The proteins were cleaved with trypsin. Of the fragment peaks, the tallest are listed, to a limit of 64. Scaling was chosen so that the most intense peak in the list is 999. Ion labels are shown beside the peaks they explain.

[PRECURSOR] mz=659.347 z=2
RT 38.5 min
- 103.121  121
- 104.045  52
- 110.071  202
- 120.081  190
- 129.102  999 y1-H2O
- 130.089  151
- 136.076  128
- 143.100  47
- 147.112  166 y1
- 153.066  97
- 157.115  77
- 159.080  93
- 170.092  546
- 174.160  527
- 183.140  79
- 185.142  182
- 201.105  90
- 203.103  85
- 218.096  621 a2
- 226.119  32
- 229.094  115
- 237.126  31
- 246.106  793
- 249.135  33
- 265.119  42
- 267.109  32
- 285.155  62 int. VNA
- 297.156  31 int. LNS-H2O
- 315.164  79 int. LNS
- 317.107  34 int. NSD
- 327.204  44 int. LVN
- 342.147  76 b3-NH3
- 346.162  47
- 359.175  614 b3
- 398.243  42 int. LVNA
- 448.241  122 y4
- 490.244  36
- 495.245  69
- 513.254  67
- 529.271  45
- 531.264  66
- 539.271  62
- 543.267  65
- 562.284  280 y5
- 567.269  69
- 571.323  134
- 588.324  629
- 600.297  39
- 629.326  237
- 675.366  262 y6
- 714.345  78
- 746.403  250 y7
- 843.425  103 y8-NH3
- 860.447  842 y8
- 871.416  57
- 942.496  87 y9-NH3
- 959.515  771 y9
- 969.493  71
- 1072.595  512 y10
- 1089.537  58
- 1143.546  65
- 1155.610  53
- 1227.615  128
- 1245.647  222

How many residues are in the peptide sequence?
It has 12 residues.

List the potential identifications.
NMLVNALNSDVK
Assignment confidence: 0.99